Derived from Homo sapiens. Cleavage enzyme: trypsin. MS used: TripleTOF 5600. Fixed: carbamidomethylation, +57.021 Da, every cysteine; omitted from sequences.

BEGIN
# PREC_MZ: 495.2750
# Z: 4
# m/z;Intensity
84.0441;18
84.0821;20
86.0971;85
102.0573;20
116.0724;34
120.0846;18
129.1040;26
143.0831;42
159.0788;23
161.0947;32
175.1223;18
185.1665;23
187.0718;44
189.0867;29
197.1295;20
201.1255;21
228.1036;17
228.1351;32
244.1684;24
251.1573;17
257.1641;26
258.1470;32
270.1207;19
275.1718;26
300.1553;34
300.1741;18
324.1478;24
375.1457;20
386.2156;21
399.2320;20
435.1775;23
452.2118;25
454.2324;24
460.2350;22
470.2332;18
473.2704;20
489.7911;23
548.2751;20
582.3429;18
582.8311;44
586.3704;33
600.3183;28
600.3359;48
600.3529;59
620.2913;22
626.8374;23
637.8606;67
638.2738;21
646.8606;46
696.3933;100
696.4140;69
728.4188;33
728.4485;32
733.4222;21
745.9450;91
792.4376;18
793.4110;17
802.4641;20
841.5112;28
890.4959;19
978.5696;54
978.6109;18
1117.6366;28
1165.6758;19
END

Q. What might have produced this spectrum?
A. STGELVVQWHLKPVEQK
ID confidence: 99%

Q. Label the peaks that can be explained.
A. 275.1718 y2, 600.3359 y5, 728.4188 y6, 841.5112 y7, 978.5696 y8, 489.7911 y8^2+, 582.8311 y9^2+, 646.8606 y10^2+, 696.3933 y11^2+, 802.4641 y13^2+, 189.0867 b2, 375.1457 b4, 258.1470 y2-17, 637.8606 y10-18^2+, 470.2332 b5-18, 161.0947 a2, 300.1553 internal GEL, 454.2324 internal PVEQ, 84.0441 immonium E-18, 84.0821 immonium K-17, 86.0971 immonium L/I

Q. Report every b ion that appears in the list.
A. b2 and b4.

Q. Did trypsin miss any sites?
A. Zero.